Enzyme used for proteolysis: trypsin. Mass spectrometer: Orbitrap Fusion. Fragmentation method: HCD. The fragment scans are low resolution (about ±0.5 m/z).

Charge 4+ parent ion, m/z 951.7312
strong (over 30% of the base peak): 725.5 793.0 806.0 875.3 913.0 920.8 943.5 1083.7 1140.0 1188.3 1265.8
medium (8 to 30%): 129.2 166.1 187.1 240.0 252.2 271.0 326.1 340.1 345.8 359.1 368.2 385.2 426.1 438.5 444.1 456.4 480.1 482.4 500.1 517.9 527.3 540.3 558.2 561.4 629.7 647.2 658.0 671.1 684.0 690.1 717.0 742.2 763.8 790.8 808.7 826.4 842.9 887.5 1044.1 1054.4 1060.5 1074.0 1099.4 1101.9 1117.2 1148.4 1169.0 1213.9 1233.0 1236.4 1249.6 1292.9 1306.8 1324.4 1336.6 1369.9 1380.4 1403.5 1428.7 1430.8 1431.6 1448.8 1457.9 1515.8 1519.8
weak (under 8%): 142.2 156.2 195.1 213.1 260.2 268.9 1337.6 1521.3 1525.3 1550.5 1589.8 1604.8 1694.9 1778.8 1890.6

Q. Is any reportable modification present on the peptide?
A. No, none to report.

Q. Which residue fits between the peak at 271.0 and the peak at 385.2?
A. Between the peaks lies a gap of 114.2, matching asparagine (N), for which the residue mass is 114.0.

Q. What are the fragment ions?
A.
  260.2 y2
  195.1 y3^2
  826.4 y7
  482.4 y8^2
  647.2 y11^2
  1589.8 y15
  1054.4 y20^2
  1140.0 y22^2
  1188.3 y23^2
  1117.2 y34^3
  271.0 b2
  385.2 b3
  527.3 b5
  690.1 b6
  345.8 b6^2
  875.3 b8
  629.7 b13^2
  763.8 b16^2
  1074.0 y21-H2O^2
  913.0 y17^2 or b29-H2O^3

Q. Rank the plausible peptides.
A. NRNAAYGQGGGPDGNPLGGVQPHAAPGNESHPVLEKLK (confidence 0.99)

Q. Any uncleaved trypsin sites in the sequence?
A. 2 in total, after R2 and K36.

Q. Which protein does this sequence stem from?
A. YTH domain-containing family protein (ythdf1.S, A0A974BTF5), residues 355 to 392.

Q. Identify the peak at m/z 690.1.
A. The peak at m/z 690.1 is assigned to b6, which represents the first 6 residues (NRNAAY), charge 1+.